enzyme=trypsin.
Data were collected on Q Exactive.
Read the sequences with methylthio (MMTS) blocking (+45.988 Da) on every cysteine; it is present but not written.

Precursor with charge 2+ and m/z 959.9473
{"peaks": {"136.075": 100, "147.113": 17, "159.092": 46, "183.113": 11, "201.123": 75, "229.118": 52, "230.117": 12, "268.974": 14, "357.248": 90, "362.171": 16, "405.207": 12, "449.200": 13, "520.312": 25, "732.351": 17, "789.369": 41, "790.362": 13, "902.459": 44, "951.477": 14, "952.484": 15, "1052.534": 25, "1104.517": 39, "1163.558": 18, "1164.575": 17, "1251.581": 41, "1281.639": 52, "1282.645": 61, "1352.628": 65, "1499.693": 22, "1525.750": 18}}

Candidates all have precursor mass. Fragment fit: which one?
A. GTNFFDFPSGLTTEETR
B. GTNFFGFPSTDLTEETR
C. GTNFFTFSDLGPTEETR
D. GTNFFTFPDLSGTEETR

GTNFFTFSDLGPTEETR, listed as C. Matched b and y ions stand at 3 for A, 3 for B, 8 for C and 5 for D.

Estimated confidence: confident
Annotation: y12 1352.628, y8 902.459, y11 1251.581, y7 789.369, y10 1104.517, y13 1499.693, y6 732.351, y3 405.207